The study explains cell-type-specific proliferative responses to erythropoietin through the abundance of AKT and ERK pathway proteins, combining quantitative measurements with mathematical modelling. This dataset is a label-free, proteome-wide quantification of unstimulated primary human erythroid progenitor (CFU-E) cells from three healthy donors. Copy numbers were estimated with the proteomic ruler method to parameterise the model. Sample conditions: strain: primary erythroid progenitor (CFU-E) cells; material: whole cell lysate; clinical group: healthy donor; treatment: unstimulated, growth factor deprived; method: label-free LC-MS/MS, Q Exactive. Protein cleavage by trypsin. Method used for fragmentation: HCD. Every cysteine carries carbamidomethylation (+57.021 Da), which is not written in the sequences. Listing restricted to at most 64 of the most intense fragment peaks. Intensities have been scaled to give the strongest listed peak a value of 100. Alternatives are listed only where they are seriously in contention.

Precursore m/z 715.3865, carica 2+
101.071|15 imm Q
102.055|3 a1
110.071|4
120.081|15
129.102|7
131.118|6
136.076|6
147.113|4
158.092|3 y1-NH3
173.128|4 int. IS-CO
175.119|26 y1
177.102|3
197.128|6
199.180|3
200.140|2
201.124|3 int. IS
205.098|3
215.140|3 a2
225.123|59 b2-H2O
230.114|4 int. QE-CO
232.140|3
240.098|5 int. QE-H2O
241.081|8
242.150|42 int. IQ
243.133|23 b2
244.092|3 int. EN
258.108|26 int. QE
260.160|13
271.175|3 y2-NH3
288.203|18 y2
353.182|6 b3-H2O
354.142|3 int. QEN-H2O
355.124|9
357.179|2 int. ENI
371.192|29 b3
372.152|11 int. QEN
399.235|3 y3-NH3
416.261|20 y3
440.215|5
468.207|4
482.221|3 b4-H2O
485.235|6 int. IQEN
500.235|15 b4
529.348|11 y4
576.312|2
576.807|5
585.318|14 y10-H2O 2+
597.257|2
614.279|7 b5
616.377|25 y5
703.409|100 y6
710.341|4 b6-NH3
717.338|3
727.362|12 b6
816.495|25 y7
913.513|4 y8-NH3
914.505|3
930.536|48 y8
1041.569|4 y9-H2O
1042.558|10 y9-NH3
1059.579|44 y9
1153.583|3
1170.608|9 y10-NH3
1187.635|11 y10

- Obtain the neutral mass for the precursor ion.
  (m/z − 1.00728) × 2 = 1428.758 Da.

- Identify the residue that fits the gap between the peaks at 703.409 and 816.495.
  Gap 113.086: leucine or isoleucine (L/I), residue mass 113.084.

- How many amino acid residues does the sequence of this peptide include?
  12 residues long.

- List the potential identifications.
  #1 (ac)-SIQENISSLQLR 0.99

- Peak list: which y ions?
  y1, y2, y3, y4, y5, y6, y7, y8, y9 and y10.